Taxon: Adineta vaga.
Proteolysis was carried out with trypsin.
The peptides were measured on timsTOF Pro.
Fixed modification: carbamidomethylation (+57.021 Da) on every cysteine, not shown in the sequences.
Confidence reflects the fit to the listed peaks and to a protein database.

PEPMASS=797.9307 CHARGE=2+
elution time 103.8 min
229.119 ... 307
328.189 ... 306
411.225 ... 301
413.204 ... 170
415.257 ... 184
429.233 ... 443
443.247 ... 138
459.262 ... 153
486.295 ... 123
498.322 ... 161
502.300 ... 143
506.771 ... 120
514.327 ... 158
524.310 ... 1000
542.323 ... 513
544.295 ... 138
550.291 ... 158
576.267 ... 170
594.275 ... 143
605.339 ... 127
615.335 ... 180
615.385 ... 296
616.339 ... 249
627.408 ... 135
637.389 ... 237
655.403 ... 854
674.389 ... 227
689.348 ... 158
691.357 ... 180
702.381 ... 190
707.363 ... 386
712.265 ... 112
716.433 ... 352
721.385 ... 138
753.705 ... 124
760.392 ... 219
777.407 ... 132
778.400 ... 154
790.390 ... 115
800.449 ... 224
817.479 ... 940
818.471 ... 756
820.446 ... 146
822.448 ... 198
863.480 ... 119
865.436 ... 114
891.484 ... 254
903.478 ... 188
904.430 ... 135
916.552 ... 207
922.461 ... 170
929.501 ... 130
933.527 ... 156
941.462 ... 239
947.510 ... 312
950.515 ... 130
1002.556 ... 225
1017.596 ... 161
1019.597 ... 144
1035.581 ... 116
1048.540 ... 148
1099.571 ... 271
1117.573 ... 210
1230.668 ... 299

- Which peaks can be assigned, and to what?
  524.310 b5-H2O, 655.403 b6, 818.471 b7, 542.323 b5, 429.233 b4, 947.510 b8, 229.119 b2, 328.189 b3, 411.225 b4-H2O, 1230.668 b11-H2O, 637.389 b6-H2O, 800.449 b7-H2O, 1117.573 b10-H2O, 415.257 int(TSLL), 922.461 y9-H2O, 514.327 a5, 1048.540 b9, 627.408 a6, 777.407 y8, 929.501 b8-H2O

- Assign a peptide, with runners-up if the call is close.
  DLVTLLYETSLLASG
P(correct): 0.99
Close rivals: none

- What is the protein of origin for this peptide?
  Hsp82 (B3G402), residues 655 to 669 (not unique: other genes encoding it, 12).

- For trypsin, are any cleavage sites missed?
  Missed cleavages: none.

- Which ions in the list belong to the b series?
  b2, b3, b4, b5, b6, b7, b8 and b9.

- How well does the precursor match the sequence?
  The theoretical m/z is 797.9324, which gives an error of -2.1 ppm.